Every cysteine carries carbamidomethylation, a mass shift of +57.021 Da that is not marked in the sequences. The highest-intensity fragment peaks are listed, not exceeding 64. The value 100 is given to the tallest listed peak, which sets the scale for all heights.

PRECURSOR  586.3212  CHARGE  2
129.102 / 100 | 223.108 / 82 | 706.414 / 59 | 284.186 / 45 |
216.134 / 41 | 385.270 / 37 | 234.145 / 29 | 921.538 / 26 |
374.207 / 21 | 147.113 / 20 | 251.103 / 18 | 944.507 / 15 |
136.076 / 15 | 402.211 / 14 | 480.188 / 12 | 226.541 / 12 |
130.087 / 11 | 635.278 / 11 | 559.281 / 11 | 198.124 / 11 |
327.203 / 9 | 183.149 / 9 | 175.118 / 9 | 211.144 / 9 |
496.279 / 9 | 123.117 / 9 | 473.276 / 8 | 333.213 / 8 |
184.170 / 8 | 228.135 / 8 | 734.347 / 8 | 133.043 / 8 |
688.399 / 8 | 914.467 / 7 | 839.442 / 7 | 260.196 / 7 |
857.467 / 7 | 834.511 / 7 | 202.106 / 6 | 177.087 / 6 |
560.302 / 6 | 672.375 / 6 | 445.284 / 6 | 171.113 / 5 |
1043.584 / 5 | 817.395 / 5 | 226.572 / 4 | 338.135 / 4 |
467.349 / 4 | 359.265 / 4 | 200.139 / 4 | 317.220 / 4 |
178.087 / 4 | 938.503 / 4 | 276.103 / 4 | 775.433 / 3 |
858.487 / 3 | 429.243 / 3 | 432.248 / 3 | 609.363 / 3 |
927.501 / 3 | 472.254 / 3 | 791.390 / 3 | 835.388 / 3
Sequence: SYSKPLYVSK
Posterior probability: 99%
Could also be: none in contention
Calculated mass: 1170.6285 Da
Precursor error: -0.5 ppm
Share of listed intensity explained: 59%
Backbone bonds with an ion: 8 of 9
Protein match: Dipeptidase, putative (Ferpe_1227, H9UCS2)
Precursor neutral mass: 1170.628 Da
Residues the ladder does not order: S1-Y2
Peak annotations: 147.11 y1, 234.15 y2, 333.21 y3, 496.28 y4, 609.36 y5, 706.41 y6, 834.51 y7, 921.54 y8, 251.10 b2, 338.14 b3, 839.44 b7, 938.50 b8, 129.10 y1-H2O, 130.09 y1-NH3, 216.13 y2-H2O, 688.40 y6-H2O, 223.11 a2, 183.15 int(PL-CO), 211.14 int(PL), 374.21 int(PLY), 473.28 int(PLYV), 136.08 immonium Y

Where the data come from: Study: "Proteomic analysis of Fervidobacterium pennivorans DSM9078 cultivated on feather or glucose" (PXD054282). Source species: Fervidobacterium pennivorans DSM 9078. The sample: strain: DSM 9078; genome: CP003260. Proteins were proteolysed with trypsin. What were the spectra measured on? Orbitrap Exploris 480.